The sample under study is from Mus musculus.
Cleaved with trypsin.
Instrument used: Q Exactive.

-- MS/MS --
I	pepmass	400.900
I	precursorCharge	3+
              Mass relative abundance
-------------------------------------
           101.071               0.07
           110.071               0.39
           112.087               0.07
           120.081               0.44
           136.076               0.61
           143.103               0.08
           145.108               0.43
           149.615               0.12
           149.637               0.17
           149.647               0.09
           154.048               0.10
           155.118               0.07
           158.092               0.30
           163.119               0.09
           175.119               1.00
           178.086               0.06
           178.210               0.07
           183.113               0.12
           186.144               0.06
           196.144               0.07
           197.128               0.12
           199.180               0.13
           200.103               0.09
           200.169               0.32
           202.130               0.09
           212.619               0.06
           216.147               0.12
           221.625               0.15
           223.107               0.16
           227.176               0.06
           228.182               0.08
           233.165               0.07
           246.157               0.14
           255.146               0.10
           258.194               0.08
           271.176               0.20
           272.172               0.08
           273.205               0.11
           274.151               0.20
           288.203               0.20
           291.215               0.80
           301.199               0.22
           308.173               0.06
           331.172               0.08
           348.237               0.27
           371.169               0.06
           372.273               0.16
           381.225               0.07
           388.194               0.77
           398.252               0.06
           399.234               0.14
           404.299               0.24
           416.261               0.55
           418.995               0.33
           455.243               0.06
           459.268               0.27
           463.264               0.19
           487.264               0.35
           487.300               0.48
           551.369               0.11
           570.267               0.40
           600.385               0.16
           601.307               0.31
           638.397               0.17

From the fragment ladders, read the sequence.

Precursor at m/z 400.900 and 3+, hence neutral mass 1199.678 Da.

y series (read from the C-terminus; start 19.018, water plus a proton):
y1 175.119: +156.101 = R
y2 288.203: +113.084 = L/I
y3 416.261: +128.058 = Q
y4 487.300: +71.039 = A
y5 600.385: +113.085 = L/I
Whole peptide (MH+) minus the last y ion: 600.30 = an open gap

The b series is read from the N-terminus and starts from a proton (1.007):
b1 274.151: +273.144 = E with the terminal +144.10
b2 388.194: +114.043 = N
b3 487.264: +99.070 = V
b4 601.307: +114.043 = N

The matching peptide is (itraq4)-ENVNLAQIR; 1199.674 Da is its calculated mass. The ladders do not distinguish L from I.

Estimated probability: 99%
Fragment matches: {"101.071": "imm. Q", "112.087": "imm. R-NH3", "145.108": "whole tag", "158.092": "y1-NH3", "175.119": "y1", "246.157": "a1", "271.176": "y2-NH3", "274.151": "b1", "288.203": "y2", "371.169": "b2-NH3", "388.194": "b2", "398.252": "y3-H2O", "399.234": "y3-NH3", "416.261": "y3", "459.268": "a3", "487.264": "b3", "487.300": "y4", "600.385": "y5", "601.307": "b4"}